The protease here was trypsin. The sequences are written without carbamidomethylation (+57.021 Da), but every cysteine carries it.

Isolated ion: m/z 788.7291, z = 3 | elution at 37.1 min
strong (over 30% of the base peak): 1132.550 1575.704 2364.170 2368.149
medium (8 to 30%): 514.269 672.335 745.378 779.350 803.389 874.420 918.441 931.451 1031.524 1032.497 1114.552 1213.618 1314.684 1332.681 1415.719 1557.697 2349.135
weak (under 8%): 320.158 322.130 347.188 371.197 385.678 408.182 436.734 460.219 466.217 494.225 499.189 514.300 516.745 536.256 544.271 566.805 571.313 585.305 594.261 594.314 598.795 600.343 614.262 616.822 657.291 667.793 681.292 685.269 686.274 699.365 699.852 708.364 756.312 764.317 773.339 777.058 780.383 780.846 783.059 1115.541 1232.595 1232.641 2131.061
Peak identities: 371.197 is y3; 571.313 is y5; 745.378 is y7; 874.420 is y8; 931.451 is y9; 466.217 is y9++; 1032.497 is y10; 516.745 is y10++; 1232.595 is y12; 594.261 is b5; 918.441 is b8; 1031.524 is b9; 1132.550 is b10; 1332.681 is b12; 2131.061 is b20; 1114.552 is b10-H2O; 1115.541 is b10-NH3; 1213.618 is b11-H2O; 1314.684 is b12-H2O; 1415.719 is b13-H2O; 708.364 is b13-H2O++; 783.059 is precursor-NH3+++; 2364.170 is precursor
Interpretation: [Gln->pyro-Glu]-QNPDRPINLTVTTGESSSLHSK - almost certain, 99%
Mods: cyclisation to pyroglutamate on the N-terminus; Molecular formula: C99H162N30O37; Monoisotopic mass: 2363.1717 Da; Mass error: -2.6 ppm; Explained intensity: 49%; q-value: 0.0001; Stretches of unproven order: Q1-R5, P6-N8, V11-T12, S18-L19, S21-K22
Likely co-fragmented peptide: QLGCGWAMSAPGNAR/2 at m/z 788.36, with 514.269 is y5; 585.305 is y6; 672.335 is y7; 773.339 is b7